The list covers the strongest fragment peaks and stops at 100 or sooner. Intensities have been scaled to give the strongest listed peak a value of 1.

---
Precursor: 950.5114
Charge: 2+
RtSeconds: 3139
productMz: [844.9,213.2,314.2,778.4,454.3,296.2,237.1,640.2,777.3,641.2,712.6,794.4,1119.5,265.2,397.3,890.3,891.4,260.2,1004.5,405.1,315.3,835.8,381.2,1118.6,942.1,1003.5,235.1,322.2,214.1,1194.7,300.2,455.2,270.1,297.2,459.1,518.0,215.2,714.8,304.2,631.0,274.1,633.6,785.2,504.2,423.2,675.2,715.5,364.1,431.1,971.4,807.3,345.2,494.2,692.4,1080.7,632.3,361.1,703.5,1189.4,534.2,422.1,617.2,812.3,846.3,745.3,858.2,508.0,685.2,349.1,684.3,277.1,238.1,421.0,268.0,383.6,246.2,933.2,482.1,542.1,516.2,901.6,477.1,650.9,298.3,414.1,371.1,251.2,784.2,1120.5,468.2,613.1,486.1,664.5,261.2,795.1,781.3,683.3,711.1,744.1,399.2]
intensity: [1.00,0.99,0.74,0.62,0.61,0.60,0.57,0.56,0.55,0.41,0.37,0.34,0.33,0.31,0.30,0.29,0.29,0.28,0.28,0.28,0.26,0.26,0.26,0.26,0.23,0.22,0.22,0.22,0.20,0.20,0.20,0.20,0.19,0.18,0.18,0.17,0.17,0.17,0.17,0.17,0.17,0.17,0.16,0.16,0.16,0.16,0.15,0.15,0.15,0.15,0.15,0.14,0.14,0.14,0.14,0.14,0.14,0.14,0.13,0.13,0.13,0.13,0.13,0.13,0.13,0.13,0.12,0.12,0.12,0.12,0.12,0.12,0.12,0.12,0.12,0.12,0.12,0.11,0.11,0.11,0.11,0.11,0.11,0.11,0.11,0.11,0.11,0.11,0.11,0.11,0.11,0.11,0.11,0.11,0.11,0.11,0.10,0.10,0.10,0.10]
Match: VITYGTFDLLHWGHIK
Probability correct: 0.99
Modifications: none; Formula: C92H134N22O22; Calculated monoisotopic mass: 1899.0043 Da; Backbone bonds with an ion: 12 of 15; Species: Bacillus subtilis; Residues whose order the peaks leave open: V1-I2, T6-F7, I15-K16
Peaks accounted for: 260.2 -> y2 +IK | 397.3 -> y3 +H | 454.3 -> y4 +G | 640.2 -> y5 +W | 777.3 -> y6 +H | 890.3 -> y7 +L | 1003.5 -> y8 +L | 1118.6 -> y9 +D | 712.6 -> y12^2 +GTF | 794.4 -> y13^2 +Y | 844.9 -> y14^2 +T | 213.2 -> b2 +VI | 314.2 -> b3 +T | 477.1 -> b4 +Y | 534.2 -> b5 +G | 296.2 -> b3-H2O | 459.1 -> b4-H2O | 516.2 -> b5-H2O | 617.2 -> b6-H2O | 455.2 -> y4+i

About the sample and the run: The biological source of the sample is Bacillus subtilis subsp. subtilis NCIB 3610 = ATCC 6051 = DSM 10. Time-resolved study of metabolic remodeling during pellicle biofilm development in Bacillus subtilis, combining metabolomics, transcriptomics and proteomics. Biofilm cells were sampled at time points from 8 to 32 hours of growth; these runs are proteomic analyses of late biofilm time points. Recorded for this sample: strain: NCIB 3610; material: pellicle biofilm cells; time: 32 h. The peptides come from proteins digested with trypsin. MS/MS fragmentation: HCD. Fragment m/z values are accurate only to about 0.5.